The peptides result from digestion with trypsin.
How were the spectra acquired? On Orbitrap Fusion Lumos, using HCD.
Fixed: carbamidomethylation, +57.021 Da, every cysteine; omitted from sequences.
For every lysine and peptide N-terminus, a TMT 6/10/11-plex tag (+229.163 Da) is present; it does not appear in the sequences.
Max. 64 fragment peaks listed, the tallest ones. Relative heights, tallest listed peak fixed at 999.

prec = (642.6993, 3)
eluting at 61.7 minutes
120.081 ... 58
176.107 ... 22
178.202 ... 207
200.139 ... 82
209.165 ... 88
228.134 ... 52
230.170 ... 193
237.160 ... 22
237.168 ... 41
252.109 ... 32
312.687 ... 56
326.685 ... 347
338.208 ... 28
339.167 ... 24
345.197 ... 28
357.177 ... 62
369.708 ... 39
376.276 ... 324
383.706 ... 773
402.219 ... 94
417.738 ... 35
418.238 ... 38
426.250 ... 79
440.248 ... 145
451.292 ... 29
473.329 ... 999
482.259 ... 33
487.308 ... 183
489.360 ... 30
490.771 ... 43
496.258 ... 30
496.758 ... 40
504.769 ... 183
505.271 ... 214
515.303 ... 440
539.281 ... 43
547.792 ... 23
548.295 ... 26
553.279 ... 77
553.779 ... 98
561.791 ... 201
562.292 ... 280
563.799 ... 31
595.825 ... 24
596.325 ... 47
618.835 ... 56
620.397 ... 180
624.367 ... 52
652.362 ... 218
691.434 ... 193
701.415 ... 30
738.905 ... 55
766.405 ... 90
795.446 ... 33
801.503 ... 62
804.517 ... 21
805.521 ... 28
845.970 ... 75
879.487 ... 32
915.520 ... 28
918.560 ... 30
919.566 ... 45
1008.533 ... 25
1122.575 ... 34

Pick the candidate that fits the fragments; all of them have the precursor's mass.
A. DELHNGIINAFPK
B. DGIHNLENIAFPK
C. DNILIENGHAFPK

Option: B; peptide: DGIHNLENIAFPK.

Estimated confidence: firm
What each peak is:
mz,ion
120.081,Imm-F
200.139,int(NL-CO)
228.134,int(NL)
230.170,tag ion
237.168,y2^2+
252.109,int(HN)
326.685,b4^2+
339.167,int(NLE-H2O)
345.197,b1
357.177,int(NLE)
376.276,y1
383.706,b5^2+
402.219,b2
440.248,b6^2+
473.329,y2
487.308,a3
496.258,b7-NH3^2+
504.769,b7^2+
505.271,b7^2+ isotope
515.303,b3
553.279,b8-NH3^2+
553.779,b8-NH3^2+ isotope
561.791,b8^2+
562.292,b8^2+ isotope
620.397,y3
624.367,a4
652.362,b4
691.434,y4
766.405,b5
804.517,y5
879.487,b6
918.560,y6
1008.533,b7
1122.575,b8